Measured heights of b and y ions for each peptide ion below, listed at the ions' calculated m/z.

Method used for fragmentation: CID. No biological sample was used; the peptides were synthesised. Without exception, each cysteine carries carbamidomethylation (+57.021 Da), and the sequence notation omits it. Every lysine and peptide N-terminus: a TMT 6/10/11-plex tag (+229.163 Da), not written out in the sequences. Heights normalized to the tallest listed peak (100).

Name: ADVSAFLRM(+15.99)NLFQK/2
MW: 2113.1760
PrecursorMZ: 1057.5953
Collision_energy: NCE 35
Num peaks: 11
376.276 2 y1
416.234 3 b2
504.334 2 y2
651.403 2 y3
673.372 2 b5
820.440 1 b6
849.982 12 y12²⁺
933.524 1 b7
1025.565 100 y6
1698.956 1 y12
1738.915 2 b13

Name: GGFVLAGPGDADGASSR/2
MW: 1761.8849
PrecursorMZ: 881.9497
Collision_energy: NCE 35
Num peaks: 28
287.192 2 b1
344.213 5 b2
349.183 1 y3
420.220 1 y4
477.242 100 y5
491.282 29 b3
590.350 45 b4
592.269 3 y6
663.306 78 y7
703.434 56 b5
774.471 54 b6
778.333 3 y8
831.493 29 b7
835.354 2 y9
932.407 19 y10
985.567 3 b9
989.428 41 y11
1060.465 33 y12
1100.594 66 b10
1171.631 4 b11
1173.549 22 y13
1272.618 8 y14
1286.658 59 b12
1343.679 1 b13
1414.716 3 b14
1419.686 3 y15
1476.708 2 y16
1588.781 2 b16

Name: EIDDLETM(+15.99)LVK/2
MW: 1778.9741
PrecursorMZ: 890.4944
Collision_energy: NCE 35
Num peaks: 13
359.213 14 b1
376.276 43 y1
472.297 14 b2
587.324 86 b3
588.428 29 y3
702.351 100 b4
815.435 14 b5
836.511 29 y5
944.477 29 b6
1078.638 57 y7
1193.665 57 y8
1305.645 14 b9
1404.713 29 b10

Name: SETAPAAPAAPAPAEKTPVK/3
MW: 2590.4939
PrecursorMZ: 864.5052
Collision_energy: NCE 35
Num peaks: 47
317.202 4 b1
337.226 2 y4²⁺
376.276 25 y1
446.245 12 b2
475.344 4 y2
515.855 16 y5²⁺
547.292 21 b3
572.397 28 y3
580.376 6 y6²⁺
615.895 7 y7²⁺
618.330 72 b4
664.421 76 y8²⁺
673.445 20 y4
699.940 5 y9²⁺
715.382 7 b5
748.466 100 y10²⁺
783.985 31 y11²⁺
786.419 36 b6
819.503 20 y12²⁺
857.457 18 b7
868.030 5 y13²⁺
903.548 16 y14²⁺
939.067 8 y15²⁺
954.509 5 b8
960.036 22 b16²⁺
987.593 82 y16²⁺
1010.559 18 b17²⁺
1023.112 19 y17²⁺
1025.547 9 b9
1030.703 10 y5
1059.086 3 b18²⁺
1073.635 12 y18²⁺
1096.584 33 b10
1108.620 14 b19²⁺
1138.157 3 y19²⁺
1159.745 8 y6
1193.636 1 b11
1230.782 2 y7
1264.673 12 b12
1327.835 25 y8
1361.726 1 b13
1398.872 6 y9
1432.763 2 b14
1495.925 23 y10
1561.806 3 b15
1566.962 1 y11
1735.052 3 y13

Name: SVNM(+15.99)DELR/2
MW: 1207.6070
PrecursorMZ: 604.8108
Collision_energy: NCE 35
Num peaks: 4
288.203 100 y2
417.246 100 y3
792.376 75 b5
921.419 100 b6

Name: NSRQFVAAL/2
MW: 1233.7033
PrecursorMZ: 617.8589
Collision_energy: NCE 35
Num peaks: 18
203.139 2 y2
274.176 1 y3
344.213 5 b1
358.206 7 b4²⁺
373.245 1 y4
431.740 19 b5²⁺
446.256 1 y8²⁺
481.274 47 b6²⁺
516.793 100 b7²⁺
520.313 2 y5
552.312 90 b8²⁺
587.346 12 b3
804.473 2 y7
862.473 3 b5
891.505 6 y8
961.542 7 b6
1032.579 6 b7
1103.616 2 b8